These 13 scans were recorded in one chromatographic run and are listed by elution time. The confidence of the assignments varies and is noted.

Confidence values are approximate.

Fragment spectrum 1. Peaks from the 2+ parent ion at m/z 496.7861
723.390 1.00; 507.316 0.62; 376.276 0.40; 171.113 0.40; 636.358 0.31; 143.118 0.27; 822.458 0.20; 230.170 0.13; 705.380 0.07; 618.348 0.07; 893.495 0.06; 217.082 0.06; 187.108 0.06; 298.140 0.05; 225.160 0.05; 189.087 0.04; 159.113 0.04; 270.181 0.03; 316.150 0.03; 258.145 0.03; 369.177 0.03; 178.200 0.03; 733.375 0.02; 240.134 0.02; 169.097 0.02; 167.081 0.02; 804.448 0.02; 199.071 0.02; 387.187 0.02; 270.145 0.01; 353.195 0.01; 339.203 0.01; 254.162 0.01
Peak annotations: y1 at 376.276, y2 at 507.316, y3 at 636.358, y4 at 723.390, y5 at 822.458, y6 at 893.495, b2 at 171.113, b3 at 270.181, y3-H2O at 618.348, y4-H2O at 705.380, y4-H2O^2 at 353.195, y5-H2O at 804.448, b4-H2O at 339.203, a2 at 143.118, VS-CO internal at 159.113, VS-H2O internal at 169.097, VS internal at 187.108, SE-CO internal at 189.087, SE-H2O internal at 199.071, SE internal at 217.082, AVS-H2O internal at 240.134, AVS internal at 258.145, VSE-H2O internal at 298.140, VSE internal at 316.150, AVSE internal at 387.187, tag ion at 230.170
Peptide: VAVSEMK(tmt) (confidence 0.99)
Bond coverage: 6 of 6; Taxon: Mus musculus

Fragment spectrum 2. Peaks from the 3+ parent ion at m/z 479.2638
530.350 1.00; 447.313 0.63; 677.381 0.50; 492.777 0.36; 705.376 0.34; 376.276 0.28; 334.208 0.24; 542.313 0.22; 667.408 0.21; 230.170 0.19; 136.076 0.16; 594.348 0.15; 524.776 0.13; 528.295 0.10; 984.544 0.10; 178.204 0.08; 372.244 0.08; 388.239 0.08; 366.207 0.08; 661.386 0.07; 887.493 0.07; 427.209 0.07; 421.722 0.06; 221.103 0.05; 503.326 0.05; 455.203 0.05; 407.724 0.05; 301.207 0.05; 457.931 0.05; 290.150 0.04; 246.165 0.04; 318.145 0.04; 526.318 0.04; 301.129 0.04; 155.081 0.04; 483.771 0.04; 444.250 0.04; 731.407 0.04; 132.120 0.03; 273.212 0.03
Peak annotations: y1 at 376.276, y2 at 447.313, y3 at 594.348, y4 at 731.407, y4^2 at 366.207, b1 at 301.207, b2 at 372.244, b4 at 542.313, b5 at 705.376, b6^2 at 421.722, y3-CH4SO at 530.350, y4-CH4SO at 667.408, y4-CH4SO^2 at 334.208, y6-CH4SO at 887.493, a1 at 273.212, a5 at 677.381, prec-CH4SO^3 at 457.931, Imm-Y at 136.076, tag ion at 230.170
Peptide: (tmt)-AAP(ox)GYHM(ox)AK(tmt) (confidence 0.45); else anything else (confidence 0.55)

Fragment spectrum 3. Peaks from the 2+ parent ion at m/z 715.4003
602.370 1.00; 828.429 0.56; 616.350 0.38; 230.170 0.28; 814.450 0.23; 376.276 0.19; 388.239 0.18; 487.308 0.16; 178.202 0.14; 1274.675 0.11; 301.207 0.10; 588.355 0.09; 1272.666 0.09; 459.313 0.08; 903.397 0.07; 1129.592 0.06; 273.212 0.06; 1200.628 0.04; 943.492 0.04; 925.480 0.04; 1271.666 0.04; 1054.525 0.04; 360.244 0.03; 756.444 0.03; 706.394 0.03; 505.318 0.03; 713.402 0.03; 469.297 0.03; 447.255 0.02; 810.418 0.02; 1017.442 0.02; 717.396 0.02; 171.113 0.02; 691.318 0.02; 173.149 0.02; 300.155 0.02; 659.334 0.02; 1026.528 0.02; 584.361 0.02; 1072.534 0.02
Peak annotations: y1 at 376.276, y2 at 505.318, y3 at 602.370, y4 at 717.396, y5 at 814.450, y6 at 943.492, y8 at 1129.592, b1 at 301.207, b2 at 388.239, b3 at 487.308, b4 at 616.350, b5 at 713.402, b6 at 828.429, b7 at 925.480, b8 at 1054.525, y3-H2O at 584.361, b3-H2O at 469.297, b6-H2O at 810.418, a1 at 273.212, a2 at 360.244, a3 at 459.313, a4 at 588.355, a8 at 1026.528, prec-H2O^2 at 706.394, tag ion at 230.170
Peptide: (tmt)-ASVEPDPEK(tmt) (confidence 0.99)
Bond coverage: 8 of 8; Taxon: Mus musculus

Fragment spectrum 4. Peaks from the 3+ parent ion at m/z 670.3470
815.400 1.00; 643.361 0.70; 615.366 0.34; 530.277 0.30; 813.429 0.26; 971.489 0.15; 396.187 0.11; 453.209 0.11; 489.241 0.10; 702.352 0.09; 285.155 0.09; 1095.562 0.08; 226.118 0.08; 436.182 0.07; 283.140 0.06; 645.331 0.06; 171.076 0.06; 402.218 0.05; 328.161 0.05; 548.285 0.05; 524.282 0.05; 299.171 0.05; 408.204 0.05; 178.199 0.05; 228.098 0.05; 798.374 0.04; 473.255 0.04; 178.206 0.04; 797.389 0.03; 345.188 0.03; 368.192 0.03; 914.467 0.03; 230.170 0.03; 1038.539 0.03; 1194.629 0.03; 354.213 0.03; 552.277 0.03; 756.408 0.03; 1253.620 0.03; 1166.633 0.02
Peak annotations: y3 at 345.188, y5 at 489.241, y7 at 645.331, y8 at 702.352, y9 at 815.400, y9^2 at 408.204, y10 at 914.467, y11 at 971.489, y14 at 1253.620, b2 at 402.218, b3 at 473.255, b4 at 530.277, b5 at 643.361, b6 at 756.408, b7 at 813.429, b9 at 1038.539, b10 at 1095.562, b11 at 1194.629, y3-NH3 at 328.161, y9-H2O at 797.389, y9-NH3 at 798.374, a5 at 615.366, a11 at 1166.633, P(ox)G internal at 171.076, PQ internal at 226.118, P(ox)GG internal at 228.098, GPQ internal at 283.140, QGV internal at 285.155, P(ox)GPQ internal at 396.187, P(ox)GPQG internal at 453.209, P(ox)GPQGV internal at 552.277, tag ion at 230.170
Peptide: (tmt)-GDAGLP(ox)GPQGVP(ox)GGVGSP(ox)GR (confidence 0.75); else anything else (confidence 0.25)

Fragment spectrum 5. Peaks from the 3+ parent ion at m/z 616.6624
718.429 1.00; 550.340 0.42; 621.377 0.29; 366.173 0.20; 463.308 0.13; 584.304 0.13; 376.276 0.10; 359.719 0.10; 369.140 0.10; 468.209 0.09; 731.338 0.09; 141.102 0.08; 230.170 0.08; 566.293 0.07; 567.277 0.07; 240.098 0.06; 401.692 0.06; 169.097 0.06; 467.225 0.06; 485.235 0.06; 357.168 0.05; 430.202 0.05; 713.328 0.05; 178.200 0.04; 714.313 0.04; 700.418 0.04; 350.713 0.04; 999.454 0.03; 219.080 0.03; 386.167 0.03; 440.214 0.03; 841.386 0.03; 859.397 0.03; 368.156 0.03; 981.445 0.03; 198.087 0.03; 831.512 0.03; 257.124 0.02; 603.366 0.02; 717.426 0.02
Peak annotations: y1 at 376.276, y2 at 463.308, y3 at 550.340, y4 at 621.377, y5 at 718.429, y5^2 at 359.719, y6 at 831.512, b2 at 257.124, b3 at 386.167, b4 at 485.235, b5 at 584.304, b6 at 731.338, b8 at 859.397, y4-H2O at 603.366, y5-H2O at 700.418, y5-H2O^2 at 350.713, b2-NH3 at 240.098, b3-H2O at 368.156, b3-NH3 at 369.140, b4-H2O at 467.225, b4-NH3 at 468.209, b5-H2O at 566.293, b5-NH3 at 567.277, b6-H2O at 713.328, b6-NH3 at 714.313, b8-H2O at 841.386, b10-H2O at 999.454, PA-CO internal at 141.102, PA internal at 169.097, M(ox)A internal at 219.080, tag ion at 230.170
Peptide: QQEVVM(ox)AGASLPASSK(tmt) (confidence 0.99)
Bond coverage: 12 of 15; Taxon: Mus musculus

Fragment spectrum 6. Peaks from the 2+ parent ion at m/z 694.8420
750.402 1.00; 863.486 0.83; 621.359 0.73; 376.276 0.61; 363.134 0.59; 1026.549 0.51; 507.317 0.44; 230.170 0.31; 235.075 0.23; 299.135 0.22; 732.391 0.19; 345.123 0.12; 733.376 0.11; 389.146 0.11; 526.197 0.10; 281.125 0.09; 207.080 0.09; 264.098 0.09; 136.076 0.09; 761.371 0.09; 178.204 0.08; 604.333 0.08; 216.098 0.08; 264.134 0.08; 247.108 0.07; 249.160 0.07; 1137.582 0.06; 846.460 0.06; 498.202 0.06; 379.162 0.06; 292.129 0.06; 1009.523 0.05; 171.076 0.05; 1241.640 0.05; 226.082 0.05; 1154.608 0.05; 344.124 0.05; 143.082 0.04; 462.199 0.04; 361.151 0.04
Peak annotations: y1 at 376.276, y2 at 507.317, y3 at 621.359, y4 at 750.402, y5 at 863.486, y6 at 1026.549, y7 at 1154.608, y8 at 1241.640, b2 at 235.075, b3 at 363.134, b4 at 526.197, y3-NH3 at 604.333, y4-H2O at 732.391, y4-NH3 at 733.376, y5-NH3 at 846.460, y6-NH3 at 1009.523, y7-NH3 at 1137.582, b2-CH4SO at 171.076, b3-CH4SO at 299.135, b3-H2O at 345.123, b4-CH4SO at 462.199, a2 at 207.080, a4 at 498.202, SQ internal at 216.098, QY-CO internal at 264.134, QY internal at 292.129, SQY-H2O internal at 361.151, SQY internal at 379.162, Imm-Y at 136.076, tag ion at 230.170
Peptide: M(ox)SQYLENMK(tmt) (confidence 0.99)
Bond coverage: 8 of 8; Taxon: Mus musculus

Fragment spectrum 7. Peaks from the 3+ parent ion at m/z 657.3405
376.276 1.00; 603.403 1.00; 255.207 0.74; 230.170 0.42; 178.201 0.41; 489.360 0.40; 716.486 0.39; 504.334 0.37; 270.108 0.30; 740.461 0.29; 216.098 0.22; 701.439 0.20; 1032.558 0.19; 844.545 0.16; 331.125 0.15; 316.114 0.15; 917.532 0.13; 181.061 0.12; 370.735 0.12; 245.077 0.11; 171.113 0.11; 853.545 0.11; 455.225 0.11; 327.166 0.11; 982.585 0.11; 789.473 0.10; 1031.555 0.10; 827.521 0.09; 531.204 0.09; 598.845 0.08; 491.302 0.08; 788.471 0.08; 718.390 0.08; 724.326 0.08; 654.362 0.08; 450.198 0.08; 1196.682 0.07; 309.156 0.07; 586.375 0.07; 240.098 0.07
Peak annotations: y1 at 376.276, y2 at 489.360, y3 at 603.403, y4 at 716.486, y5 at 844.545, b2 at 216.098, b3 at 331.125, b5 at 531.204, y3-NH3 at 586.375, y5-NH3 at 827.521, DE internal at 245.077, PGD internal at 270.108, PTQ-H2O internal at 309.156, DEA internal at 316.114, PTQ internal at 327.166, PTQQ internal at 455.225, tag ion at 230.170
Peptide: SQDEAPGDPTQQLNLK(tmt) (confidence 0.99)
Bond coverage: 8 of 15; Taxon: Mus musculus

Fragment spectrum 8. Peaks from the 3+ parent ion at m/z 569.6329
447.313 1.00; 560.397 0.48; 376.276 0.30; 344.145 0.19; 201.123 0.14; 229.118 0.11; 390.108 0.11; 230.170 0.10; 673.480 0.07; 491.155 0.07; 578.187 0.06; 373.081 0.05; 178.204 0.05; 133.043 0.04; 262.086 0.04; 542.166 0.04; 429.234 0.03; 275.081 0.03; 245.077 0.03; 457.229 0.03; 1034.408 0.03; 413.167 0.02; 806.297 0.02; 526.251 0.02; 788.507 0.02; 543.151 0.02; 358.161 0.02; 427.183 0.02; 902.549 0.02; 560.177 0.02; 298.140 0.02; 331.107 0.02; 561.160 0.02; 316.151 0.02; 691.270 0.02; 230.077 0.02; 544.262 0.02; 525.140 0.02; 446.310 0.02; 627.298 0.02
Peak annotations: y1 at 376.276, y2 at 447.313, y3 at 560.397, y4 at 673.480, y5 at 788.507, y6 at 902.549, b2 at 229.118, b3 at 344.145, b4 at 457.229, b5 at 544.262, b9 at 1034.408, b5-H2O at 526.251, b6-H2O at 627.298, a2 at 201.123, a3 at 316.151, a4 at 429.234, ND internal at 230.077, ED internal at 245.077, TC(cam) internal at 262.086, C(cam)N internal at 275.081, EDL internal at 358.161, C(cam)ND internal at 390.108, TC(cam)ND internal at 491.155, Imm-C(cam) at 133.043, tag ion at 230.170
Peptide: VEDLSTC(cam)NDLIAK(tmt) (confidence 0.99)
Bond coverage: 10 of 12; Taxon: Mus musculus

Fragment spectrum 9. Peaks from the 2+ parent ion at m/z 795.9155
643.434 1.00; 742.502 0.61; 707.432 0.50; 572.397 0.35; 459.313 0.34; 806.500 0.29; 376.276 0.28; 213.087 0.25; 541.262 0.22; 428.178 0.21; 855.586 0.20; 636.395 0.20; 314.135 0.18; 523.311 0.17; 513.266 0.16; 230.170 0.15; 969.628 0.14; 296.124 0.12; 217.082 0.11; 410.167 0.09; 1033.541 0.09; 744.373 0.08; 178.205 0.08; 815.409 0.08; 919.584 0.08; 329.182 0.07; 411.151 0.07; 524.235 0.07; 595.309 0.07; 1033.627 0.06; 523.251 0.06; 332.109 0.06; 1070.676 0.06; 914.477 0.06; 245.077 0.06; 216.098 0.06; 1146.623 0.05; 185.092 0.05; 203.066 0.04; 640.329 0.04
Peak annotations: y1 at 376.276, y2 at 523.311, y3 at 636.395, y4 at 707.432, y5 at 806.500, y6 at 919.584, y7 at 1033.627, b2 at 245.077, y2-CH4SO at 459.313, y3-CH4SO at 572.397, y4-CH4SO at 643.434, y5-CH4SO at 742.502, y6-CH4SO at 855.586, y7-CH4SO at 969.628, y8-CH4SO at 1070.676, a2 at 217.082, a3 at 314.135, TNL internal at 329.182, PDTN internal at 428.178, PDTNL internal at 541.262, PDTNLV internal at 640.329, tag ion at 230.170
Peptide: DEPDTNLVALM(ox)K(tmt) (confidence 0.99)
Bond coverage: 8 of 11; Taxon: Mus musculus

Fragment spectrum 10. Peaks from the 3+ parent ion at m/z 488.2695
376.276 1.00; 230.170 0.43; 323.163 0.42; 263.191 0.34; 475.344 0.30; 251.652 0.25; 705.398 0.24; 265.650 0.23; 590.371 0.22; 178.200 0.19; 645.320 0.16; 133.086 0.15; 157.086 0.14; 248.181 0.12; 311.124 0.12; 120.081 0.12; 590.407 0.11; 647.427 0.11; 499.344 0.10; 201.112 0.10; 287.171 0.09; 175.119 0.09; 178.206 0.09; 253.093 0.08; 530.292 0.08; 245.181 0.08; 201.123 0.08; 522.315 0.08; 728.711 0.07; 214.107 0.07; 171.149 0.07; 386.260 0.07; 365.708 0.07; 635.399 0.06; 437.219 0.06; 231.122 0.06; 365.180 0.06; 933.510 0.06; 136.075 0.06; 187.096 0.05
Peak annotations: y1 at 376.276, y2 at 475.344, y3 at 590.371, y4 at 705.398, y6 at 933.510, b2 at 530.292, b2^2 at 265.650, b3 at 645.320, b3^2 at 323.163, b5^2 at 437.219, Imm-F at 120.081, tag ion at 230.170
Peptide: (tmt)-FH(ox)DIDDVK(tmt) (confidence 0.75); else anything else (confidence 0.25)

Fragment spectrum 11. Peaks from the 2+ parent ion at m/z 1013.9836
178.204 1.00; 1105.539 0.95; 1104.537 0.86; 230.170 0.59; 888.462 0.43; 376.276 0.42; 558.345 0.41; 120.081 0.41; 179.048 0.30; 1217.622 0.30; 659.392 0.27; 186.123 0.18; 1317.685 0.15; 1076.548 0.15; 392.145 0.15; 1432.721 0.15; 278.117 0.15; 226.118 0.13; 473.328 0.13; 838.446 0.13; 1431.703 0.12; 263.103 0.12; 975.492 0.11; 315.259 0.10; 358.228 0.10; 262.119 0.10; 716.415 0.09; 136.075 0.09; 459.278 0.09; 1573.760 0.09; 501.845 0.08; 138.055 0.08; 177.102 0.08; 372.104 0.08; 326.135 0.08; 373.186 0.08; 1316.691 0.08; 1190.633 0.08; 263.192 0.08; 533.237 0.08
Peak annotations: y1 at 179.048, y2 at 278.117, b1 at 358.228, b2 at 459.278, b3 at 558.345, b4 at 659.392, b5 at 716.415, b7 at 888.462, b8 at 975.492, b9 at 1104.537, b10 at 1217.622, b11 at 1316.691, b12 at 1431.703, a9 at 1076.548, FN internal at 262.119, Imm-F at 120.081, tag ion at 230.170, b9 13C at 1105.539
Peptide: (tmt)-QTVTGGDSEIVDGFNVC(cam) (confidence 0.99)
Bond coverage: 13 of 16; Taxon: Mus musculus

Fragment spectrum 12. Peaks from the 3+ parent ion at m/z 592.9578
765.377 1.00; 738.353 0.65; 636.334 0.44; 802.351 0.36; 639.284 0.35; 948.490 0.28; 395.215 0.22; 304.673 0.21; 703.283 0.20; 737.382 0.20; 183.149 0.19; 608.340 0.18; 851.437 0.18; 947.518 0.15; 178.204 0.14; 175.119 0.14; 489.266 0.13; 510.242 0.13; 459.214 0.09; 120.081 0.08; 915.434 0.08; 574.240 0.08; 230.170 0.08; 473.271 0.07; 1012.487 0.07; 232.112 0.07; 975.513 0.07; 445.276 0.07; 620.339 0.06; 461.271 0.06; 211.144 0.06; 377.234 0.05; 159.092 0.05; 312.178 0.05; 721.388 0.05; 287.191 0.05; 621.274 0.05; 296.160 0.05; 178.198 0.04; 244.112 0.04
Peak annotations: y1 at 175.119, y2 at 312.178, y3 at 459.214, y4 at 574.240, y5 at 703.283, y6 at 802.351, y7 at 915.434, y8 at 1012.487, b1 at 287.191, b2 at 489.266, b3 at 636.334, b4 at 765.377, b6 at 975.513, y3-CH4SO at 395.215, y4-CH4SO at 510.242, y5-CH4SO at 639.284, y6-CH4SO at 738.353, y7-CH4SO at 851.437, y8-CH4SO at 948.490, a2 at 461.271, a3 at 608.340, a4 at 737.382, a6 at 947.518, PI-CO internal at 183.149, PI internal at 211.144, Imm-F at 120.081, Imm-W at 159.092, tag ion at 230.170
Peptide: (tmt)-GW(ox)FEPIVEDM(ox)HR (confidence 0.75); else anything else (confidence 0.25)

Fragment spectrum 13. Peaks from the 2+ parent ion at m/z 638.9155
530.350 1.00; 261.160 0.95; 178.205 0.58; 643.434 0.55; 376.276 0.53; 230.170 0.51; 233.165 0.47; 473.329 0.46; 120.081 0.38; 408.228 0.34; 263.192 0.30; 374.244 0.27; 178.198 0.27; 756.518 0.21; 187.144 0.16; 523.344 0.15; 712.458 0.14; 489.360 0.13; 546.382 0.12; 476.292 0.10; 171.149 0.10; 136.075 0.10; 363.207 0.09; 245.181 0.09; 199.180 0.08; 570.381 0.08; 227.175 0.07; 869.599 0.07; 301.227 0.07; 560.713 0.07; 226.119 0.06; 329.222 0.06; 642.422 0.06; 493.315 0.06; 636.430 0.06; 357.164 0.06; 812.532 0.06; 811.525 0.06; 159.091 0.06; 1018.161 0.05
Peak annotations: y1 at 376.276, y2 at 473.329, y3 at 530.350, y4 at 643.434, y5 at 756.518, y6 at 869.599, b2 at 261.160, b3 at 408.228, a2 at 233.165, IL-CO internal at 199.180, IL internal at 227.175, LFI internal at 374.244, Imm-F at 120.081, tag ion at 230.170
Peptide: FLFILLGPK(tmt) (confidence 0.99)
Bond coverage: 7 of 8; Taxon: Mus musculus

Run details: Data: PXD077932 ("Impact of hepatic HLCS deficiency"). Sample species: Mus musculus. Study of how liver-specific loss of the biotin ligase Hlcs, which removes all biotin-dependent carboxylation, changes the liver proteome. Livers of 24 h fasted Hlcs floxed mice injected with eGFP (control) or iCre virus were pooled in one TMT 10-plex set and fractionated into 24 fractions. Sample conditions: run type: fraction series; material: liver; genotype: Hlcs floxed; time: 24 h fasted; tmt mix: eGFP-injected control and iCre-injected Hlcs liver knockout; fraction: 23. The proteins underwent trypsin digestion. Tandem mass spectra were obtained on Orbitrap Fusion Lumos by means of HCD fragmentation.